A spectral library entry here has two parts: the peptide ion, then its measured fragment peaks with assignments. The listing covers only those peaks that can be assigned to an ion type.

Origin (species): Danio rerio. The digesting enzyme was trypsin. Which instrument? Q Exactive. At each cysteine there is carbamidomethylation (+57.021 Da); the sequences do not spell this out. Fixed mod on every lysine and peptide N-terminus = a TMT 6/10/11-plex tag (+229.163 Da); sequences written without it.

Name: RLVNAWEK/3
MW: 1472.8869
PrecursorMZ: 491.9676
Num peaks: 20
159.092 100 imm. W
193.640 7 b1++
230.171 79 cleaved tag
356.737 26 b4++
376.277 75 y1
386.271 16 b1
482.329 52 b2-NH3
485.296 5 b6++
487.309 20 y2-H2O
505.319 76 y2
535.820 5 y7-H2O++
581.397 39 b3-NH3
598.427 4 b3
691.397 26 y3
695.441 44 b4-NH3
712.466 22 b4
755.511 31 a5
762.438 13 y4
766.480 19 b5-NH3
783.507 17 b5
Estimated probability: 0.99

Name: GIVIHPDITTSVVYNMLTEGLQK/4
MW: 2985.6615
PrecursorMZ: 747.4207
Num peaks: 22
110.072 36 imm. H
136.076 100 imm. Y
213.087 10 int(PD)
230.170 85 cleaved tag
288.119 14 int(TEG)
376.275 69 y1
481.286 15 b7++
487.308 18 y2-NH3
504.334 68 y2
537.830 36 b8++
579.346 20 b9-H2O++
612.430 64 b4
617.418 12 y3
673.390 39 b11-H2O++
673.888 51 b11-H2O++ isotope
674.439 75 y4
682.397 13 b11++
722.922 72 b12-H2O++
731.929 19 b12++
749.485 71 b5
781.460 20 b13++
904.530 35 y6
Estimated probability: 0.99

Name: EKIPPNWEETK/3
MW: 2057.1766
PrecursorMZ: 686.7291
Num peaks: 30
159.092 12 imm. W
212.104 5 int(PN)
230.170 100 cleaved tag
309.156 3 int(PPN)
331.218 5 a1
358.739 35 b2++
359.214 15 b1
376.276 31 y1
398.183 3 int(PNW)
415.281 40 b3++
463.807 9 b4++
477.324 32 y2
560.349 4 b6-H2O++
569.354 9 b6++
569.858 11 b6++ isotope
588.359 6 y3-H2O
606.366 33 y3
615.324 11 y8++
624.279 3 int(PPNWE)
688.476 16 a2
716.470 45 b2
717.403 4 y4-H2O
735.409 29 y4
753.318 4 int(PPNWEE)
801.561 19 a3
829.555 23 b3
921.489 13 y5
1035.530 4 y6
1132.583 13 y7
1229.639 19 y8
Estimated probability: 0.99

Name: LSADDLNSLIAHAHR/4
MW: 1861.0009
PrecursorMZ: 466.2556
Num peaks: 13
110.072 49 imm. H
175.119 100 y1
201.124 14 int(SL)
209.104 14 int(AH)
230.171 75 cleaved tag
343.254 18 b1
430.287 20 b2
501.327 14 b3
520.276 20 y4
591.311 19 y5
616.353 21 b4
704.394 22 y6
731.376 45 b5
Estimated probability: 0.99

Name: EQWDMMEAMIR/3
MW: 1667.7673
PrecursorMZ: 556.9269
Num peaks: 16
104.053 56 imm. M
159.092 33 imm. W
175.119 44 y1
201.087 12 int(EA)
230.170 53 cleaved tag
261.090 14 int(ME)
271.177 15 y2-NH3
331.218 13 a1
332.127 13 int(MEA)
359.213 43 b1
459.276 14 a2
487.271 60 b2
490.281 50 y4
619.325 44 y5
788.378 100 b4
881.402 12 y7
Estimated probability: 0.99

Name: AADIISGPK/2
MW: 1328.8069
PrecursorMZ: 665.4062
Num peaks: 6
230.171 95 cleaved tag
242.114 22 int(SGP)
376.276 29 y1
473.328 26 y2
487.272 100 b3
530.351 19 y3
Estimated probability: 0.99